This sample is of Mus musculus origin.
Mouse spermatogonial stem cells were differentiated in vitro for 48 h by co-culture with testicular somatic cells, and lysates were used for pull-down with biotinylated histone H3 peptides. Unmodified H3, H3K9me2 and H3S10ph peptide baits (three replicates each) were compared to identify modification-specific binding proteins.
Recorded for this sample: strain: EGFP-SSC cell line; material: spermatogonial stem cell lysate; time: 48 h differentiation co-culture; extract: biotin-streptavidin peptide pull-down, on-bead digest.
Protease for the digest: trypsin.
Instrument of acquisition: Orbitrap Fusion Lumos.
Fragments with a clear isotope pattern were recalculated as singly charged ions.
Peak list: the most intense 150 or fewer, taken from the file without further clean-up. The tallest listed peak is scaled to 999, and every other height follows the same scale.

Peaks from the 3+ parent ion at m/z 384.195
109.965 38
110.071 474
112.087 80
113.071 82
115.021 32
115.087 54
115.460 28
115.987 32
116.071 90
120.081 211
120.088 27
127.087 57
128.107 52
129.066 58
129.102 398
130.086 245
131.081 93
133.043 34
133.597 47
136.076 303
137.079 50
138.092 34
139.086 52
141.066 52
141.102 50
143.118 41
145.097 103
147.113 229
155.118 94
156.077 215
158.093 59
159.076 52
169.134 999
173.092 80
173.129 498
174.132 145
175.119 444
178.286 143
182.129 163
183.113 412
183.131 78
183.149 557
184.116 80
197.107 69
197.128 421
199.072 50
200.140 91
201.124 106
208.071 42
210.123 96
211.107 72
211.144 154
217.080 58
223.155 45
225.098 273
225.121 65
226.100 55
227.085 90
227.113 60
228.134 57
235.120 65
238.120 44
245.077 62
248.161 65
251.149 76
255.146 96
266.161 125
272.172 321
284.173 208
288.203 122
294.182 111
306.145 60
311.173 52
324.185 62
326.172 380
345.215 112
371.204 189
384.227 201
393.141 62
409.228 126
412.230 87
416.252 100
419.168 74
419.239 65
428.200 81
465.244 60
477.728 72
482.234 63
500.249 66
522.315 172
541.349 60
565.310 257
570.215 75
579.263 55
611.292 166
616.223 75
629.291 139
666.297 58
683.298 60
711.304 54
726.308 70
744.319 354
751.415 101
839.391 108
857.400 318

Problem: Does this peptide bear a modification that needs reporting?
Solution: Negative.

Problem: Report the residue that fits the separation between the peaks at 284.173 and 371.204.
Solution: The gap amounts to 87.031; the matching residue is serine (S) at residue mass 87.032.

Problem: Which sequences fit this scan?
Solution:
1) PVPLDEESHK - 0.99

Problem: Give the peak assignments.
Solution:
110.07,immonium H
129.10,y1-18
130.09,y1-17
147.11,y1
169.13,a2
197.13,b2
266.16,y2-18
284.17,y2
294.18,b3
306.15,y5-18^2
326.17,int PLD
371.20,y3
477.73,y8^2
482.23,y4-18
500.25,y4
629.29,y5
726.31,y6-18
744.32,y6
839.39,y7-18
857.40,y7

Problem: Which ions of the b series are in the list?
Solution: b2 and b3.

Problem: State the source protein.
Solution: Pleiotropic regulator 1 (Plrg1, Q922V4), residues 32 to 41.